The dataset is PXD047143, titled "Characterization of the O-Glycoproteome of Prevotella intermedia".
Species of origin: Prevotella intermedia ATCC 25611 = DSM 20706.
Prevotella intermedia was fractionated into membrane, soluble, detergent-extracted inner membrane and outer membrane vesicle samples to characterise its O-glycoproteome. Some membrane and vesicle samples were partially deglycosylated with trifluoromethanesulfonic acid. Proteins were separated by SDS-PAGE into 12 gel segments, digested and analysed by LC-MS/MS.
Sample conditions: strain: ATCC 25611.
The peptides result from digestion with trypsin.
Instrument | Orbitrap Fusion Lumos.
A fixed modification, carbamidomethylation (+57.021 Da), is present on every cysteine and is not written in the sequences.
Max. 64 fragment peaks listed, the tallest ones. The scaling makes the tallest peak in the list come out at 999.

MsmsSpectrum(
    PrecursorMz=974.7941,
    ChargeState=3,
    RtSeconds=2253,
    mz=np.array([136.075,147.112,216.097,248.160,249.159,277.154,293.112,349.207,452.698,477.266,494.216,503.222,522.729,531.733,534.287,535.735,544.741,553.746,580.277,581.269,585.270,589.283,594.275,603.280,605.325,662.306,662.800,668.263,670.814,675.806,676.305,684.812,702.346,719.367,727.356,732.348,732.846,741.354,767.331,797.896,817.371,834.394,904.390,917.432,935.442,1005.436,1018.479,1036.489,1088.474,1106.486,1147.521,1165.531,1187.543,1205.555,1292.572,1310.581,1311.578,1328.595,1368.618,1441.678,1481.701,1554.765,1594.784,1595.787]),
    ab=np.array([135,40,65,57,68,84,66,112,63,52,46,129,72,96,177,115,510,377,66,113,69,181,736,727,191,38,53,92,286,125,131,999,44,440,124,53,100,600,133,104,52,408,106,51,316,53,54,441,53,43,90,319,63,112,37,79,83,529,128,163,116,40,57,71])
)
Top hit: NTADHEVHTTVYLIYETTN[+0.9840]NAGQTTK (confidence 0.95)
Molecular formula: C125H192N34O47 | Calculated mass: 2921.3679 Da | Mass error: -2.5 ppm | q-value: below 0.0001 | Observed mass: 2921.360 Da | Residues the ladder does not order: N1-T2, A3-E6
Labelled peaks:
684.812,b12(2+)
594.275,b11-18(2+)
603.280,b11(2+)
741.354,b13(2+)
1328.595,y12
544.741,b10-18(2+)
1036.489,y10
719.367,y7
834.394,y8
553.746,b10(2+)
1165.531,y11
935.442,y9
605.325,y6
534.287,y5
1441.678,y13
136.075,immonium Y
767.331,b7
676.305,b12-17(2+)
503.222,b9(2+)
1368.618,b12
675.806,b12-18(2+)
1481.701,b13
349.207,y3
1205.555,b11
904.390,b8
797.896,b14(2+)
732.846,b13-17(2+)
668.263,b6
1147.521,y11-18
277.154,internal YL
1311.578,y12-17
1310.581,y12-18
1595.787,b14 isotope
249.159,internal YL-28
293.112,internal YE
216.097,b2
452.698,b8(2+)
1187.543,b11-18
248.160,y2
1594.784,b14
1018.479,y10-18
1088.474,b10-18
1005.436,b9
732.348,b13-18(2+)
817.371,y8-17
477.266,y4
917.432,y9-18
494.216,b9-18(2+)
702.346,y7-17
1106.486,b10
147.112,y1
1554.765,y14